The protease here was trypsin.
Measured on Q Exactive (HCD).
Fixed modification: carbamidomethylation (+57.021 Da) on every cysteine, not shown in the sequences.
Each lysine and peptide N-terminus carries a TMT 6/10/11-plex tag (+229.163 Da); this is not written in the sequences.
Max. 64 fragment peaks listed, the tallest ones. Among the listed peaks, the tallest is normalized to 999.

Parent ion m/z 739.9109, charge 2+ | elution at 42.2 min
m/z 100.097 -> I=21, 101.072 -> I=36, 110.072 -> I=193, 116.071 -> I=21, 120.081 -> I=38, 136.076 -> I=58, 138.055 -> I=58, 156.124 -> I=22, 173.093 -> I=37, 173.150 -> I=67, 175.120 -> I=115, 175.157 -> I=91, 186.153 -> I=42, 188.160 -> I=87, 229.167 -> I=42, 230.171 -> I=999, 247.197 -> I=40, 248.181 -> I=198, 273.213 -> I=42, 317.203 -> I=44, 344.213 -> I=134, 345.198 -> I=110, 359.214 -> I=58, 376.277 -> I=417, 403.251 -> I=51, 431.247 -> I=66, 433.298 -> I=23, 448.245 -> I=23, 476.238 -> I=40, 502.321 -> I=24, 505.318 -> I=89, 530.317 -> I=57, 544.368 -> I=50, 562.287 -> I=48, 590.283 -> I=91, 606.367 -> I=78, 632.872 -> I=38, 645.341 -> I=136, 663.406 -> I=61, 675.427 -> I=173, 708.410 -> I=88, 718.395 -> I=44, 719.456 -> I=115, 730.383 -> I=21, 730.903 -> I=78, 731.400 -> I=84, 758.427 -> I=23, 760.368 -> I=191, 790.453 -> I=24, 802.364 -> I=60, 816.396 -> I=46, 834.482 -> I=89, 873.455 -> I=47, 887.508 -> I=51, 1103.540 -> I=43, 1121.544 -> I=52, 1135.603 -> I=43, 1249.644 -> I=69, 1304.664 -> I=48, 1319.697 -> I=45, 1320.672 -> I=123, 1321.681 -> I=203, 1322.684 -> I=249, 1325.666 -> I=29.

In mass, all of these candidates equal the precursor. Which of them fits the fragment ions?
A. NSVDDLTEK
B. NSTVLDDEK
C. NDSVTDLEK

A, i.e. NSVDDLTEK. Matching b and y ions: 13 for A, 6 for B and 7 for C.

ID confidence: almost certain
Marked peaks:
230.171	intact tag
376.277	y1
760.368	b5
645.341	b4
344.213	b1
719.456	y4
505.318	y2
834.482	y5
731.400	prec-NH3++
730.903	prec-H2O++
606.367	y3
431.247	b2
530.317	b3
403.251	a2
873.455	b6
1135.603	y8
1103.540	b8
502.321	a3